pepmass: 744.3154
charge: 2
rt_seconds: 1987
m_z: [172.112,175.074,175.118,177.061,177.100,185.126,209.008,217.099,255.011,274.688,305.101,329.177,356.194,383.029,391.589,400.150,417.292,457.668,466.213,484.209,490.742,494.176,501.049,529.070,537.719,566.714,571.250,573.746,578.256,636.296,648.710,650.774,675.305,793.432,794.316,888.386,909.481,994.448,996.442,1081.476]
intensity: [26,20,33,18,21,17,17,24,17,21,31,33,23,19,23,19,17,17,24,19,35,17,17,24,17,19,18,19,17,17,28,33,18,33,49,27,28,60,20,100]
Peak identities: 175.118 y1 | 794.316 y7 | 994.448 y9 | 1081.476 y10 | 175.074 a2
Sequence: DSGFSSLNDSSSER
Assignment confidence: 0.90
Precursor error: -0.6 ppm
Intensity explained: 25%
Bonds covered: 4 of 13
Order not shown by the fragments: D1-F4, S6-L7, N8-E13

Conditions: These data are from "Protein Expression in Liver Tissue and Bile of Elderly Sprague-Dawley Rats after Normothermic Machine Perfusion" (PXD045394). Species: Rattus norvegicus. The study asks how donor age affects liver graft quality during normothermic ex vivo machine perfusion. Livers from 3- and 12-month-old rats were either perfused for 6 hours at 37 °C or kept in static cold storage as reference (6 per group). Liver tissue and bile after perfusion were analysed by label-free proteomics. Conditions of this sample: strain: Sprague-Dawley; material: liver tissue. Proteins were cut into peptides with trypsin. Recorded on impact II.